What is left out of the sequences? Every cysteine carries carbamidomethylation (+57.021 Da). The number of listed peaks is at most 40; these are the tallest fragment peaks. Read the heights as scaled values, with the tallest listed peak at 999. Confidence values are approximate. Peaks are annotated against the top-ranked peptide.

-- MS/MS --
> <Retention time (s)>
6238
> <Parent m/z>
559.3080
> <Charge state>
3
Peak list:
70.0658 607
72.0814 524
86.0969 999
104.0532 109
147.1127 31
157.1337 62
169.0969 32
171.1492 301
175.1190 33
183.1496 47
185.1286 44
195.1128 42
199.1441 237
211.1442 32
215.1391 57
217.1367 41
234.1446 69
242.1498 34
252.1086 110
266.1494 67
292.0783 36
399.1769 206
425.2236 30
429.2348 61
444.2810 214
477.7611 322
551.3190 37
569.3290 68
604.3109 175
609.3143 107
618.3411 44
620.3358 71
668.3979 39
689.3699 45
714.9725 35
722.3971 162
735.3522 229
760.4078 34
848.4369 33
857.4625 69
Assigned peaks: {"y1 +K": 147.1127, "y2 +S": 234.1446, "y4 +PI": 444.2810, "y5 +C": 604.3109, "y6 +M": 735.3522, "y7 +I": 848.4369, "b2 +VV": 199.1441, "b6-H2O": 569.3290, "b7-H2O": 668.3979, "a2": 171.1492, "internal AI-CO": 157.1337, "internal PI-CO": 183.1496, "internal AI": 185.1286, "internal PI": 211.1442, "internal IT": 215.1391, "internal VAA": 242.1498, "internal MC": 292.0783, "imm P": 70.0658, "imm V": 72.0814, "imm L/I": 86.0969, "imm M": 104.0532}
Top candidate: VVITSSVAAIMCPISK (0.90)
Modified residues: only the fixed ones
Elemental formula: C73H130N18O22S2
Calculated monoisotopic mass: 1674.9049 Da
Mass error: -1.6 ppm
Matched intensity: 72%
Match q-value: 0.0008
Protein: D-lactaldehyde dehydrogenase (CNAG_02182, J9VN11)
Residues: 124-139
Residues whose order the peaks leave open: I3-A9, P13-I14
Probable co-eluting peptide: NHFPLLPPAASAWVR (3+), giving y1 175.1190, b2 252.1086, b3 399.1769, b5 609.3143, y6 689.3699, b6 722.3971, y7 760.4078, y8 857.4625

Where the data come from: The sample analysed here came from Cryptococcus neoformans VNI. Sample conditions: strain: clinical isolate 2807 (VNI); material: cytoplasmic protein extract of yeast cells; medium: minimal medium. The protease used was trypsin. Spectra were acquired on Q Exactive HF.